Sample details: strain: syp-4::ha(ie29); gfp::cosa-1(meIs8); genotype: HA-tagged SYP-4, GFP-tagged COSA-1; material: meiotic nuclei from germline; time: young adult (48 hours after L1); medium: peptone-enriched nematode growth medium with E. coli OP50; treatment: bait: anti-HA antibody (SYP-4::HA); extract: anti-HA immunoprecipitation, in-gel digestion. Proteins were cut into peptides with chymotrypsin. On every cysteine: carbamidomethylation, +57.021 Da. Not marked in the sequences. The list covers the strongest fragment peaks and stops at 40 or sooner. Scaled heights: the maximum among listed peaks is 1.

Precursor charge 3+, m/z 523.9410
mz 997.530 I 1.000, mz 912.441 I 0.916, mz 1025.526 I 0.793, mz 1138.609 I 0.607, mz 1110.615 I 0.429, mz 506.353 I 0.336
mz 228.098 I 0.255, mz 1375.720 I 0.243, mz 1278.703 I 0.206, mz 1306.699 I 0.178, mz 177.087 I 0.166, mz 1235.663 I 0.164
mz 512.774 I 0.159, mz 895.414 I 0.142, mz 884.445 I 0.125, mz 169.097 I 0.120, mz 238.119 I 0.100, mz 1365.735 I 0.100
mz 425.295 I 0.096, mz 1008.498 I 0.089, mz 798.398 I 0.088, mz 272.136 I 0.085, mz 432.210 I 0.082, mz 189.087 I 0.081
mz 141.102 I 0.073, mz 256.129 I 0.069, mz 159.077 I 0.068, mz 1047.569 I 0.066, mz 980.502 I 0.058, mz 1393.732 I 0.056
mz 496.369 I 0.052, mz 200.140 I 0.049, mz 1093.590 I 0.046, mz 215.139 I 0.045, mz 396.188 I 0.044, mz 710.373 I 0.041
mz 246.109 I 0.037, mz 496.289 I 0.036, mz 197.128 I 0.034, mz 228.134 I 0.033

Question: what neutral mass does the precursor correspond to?
Result 1568.801 Da; calc: (m/z − 1.00728) × 3.

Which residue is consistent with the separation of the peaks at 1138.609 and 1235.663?
The peaks are 97.054 apart, matching proline (P) with residue mass 97.053.

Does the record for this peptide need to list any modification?
Nope.

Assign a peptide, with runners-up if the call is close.
RDGRGAGQNIIPASTG
Confidence in the match: 0.99

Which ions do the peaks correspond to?
141.102 is int. PA-CO, 159.077 is y2-H2O, 169.097 is int. PA, 177.087 is y2, 189.087 is int. ST, 200.140 is int. NI-CO, 228.134 is int. NI, 238.119 is int. PAS-H2O, 246.109 is y3-H2O, 256.129 is int. PAS, 272.136 is b2, 432.210 is y5, 798.398 is b8, 884.445 is a9, 895.414 is b9-NH3, 912.441 is b9, 997.530 is a10, 1008.498 is b10-NH3, 1025.526 is b10, 1110.615 is a11, 1138.609 is b11, 1235.663 is b12, 1278.703 is a13, 1306.699 is b13, 1365.735 is a14, 1375.720 is b14-H2O, 1393.732 is b14

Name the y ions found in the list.
y2 and y5.

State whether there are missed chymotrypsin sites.
No missed cleavages.

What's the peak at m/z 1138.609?
m/z 1138.609 is due to b11, that is, the first 11 residues (RDGRGAGQNII), charge 1+.